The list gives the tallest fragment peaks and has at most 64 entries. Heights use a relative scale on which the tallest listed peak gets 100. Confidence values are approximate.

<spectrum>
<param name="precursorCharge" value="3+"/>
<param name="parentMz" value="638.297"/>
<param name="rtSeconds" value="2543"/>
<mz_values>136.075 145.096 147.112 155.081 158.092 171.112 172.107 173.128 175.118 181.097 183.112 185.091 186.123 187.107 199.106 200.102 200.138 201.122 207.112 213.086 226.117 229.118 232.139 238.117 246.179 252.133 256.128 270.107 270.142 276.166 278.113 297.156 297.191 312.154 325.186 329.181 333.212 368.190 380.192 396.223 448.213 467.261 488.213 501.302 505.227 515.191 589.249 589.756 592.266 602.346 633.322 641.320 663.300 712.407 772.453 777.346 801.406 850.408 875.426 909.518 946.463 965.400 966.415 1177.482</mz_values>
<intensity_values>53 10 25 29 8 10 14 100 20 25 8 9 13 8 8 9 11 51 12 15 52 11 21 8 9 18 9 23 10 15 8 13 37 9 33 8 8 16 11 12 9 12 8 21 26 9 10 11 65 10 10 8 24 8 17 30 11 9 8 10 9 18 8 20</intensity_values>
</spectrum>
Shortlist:
1. AAPGAVPTAPDGMNASGSEGR - confident, 99%
PTMs: none; Formula: C77H125N25O30S; Calculated mass: 1911.8745 Da; Intensity explained: 42%; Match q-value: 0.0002; Source protein: Peptidoglycan-associated protein (pal, A0A0K2GHI3); Location: 46-66; Protein's organism: Nitrospira moscoviensis; Residues the ladder does not order: A1-G4, P7-A9, P10-D11, G12-M13
Peak annotations: 175.118 = y1, 232.139 = y2, 181.097 = y3^2, 448.213 = y4, 505.227 = y5, 592.266 = y6, 663.300 = y7, 777.346 = y8, 965.400 = y10, 1177.482 = y12, 589.249 = y12^2, 297.156 = b4, 368.190 = b5, 467.261 = b6, 158.092 = y1-NH3, 488.213 = y5-NH3, 226.117 = int. APG, 252.133 = int. PTA-H2O, 270.107 = int. PDG, 270.142 = int. PTA, 325.186 = int. PGAV, 515.191 = int. PDGMN, 589.756 = y12^2 M+1

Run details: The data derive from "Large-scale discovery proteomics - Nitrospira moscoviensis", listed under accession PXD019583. The sample was obtained from Nitrospira moscoviensis. Experimental condition: run type: fraction series; strain: M-1; genome: NZ_CP011801.1; material: cells; medium: NOB mineral salts medium with nitrite; setting: membrane bioreactor, steady state; extract: soluble protein fraction, high pH reversed-phase fractionated; fraction: high pH fraction 3. Cleaved with trypsin. MS/MS acquired on Q Exactive.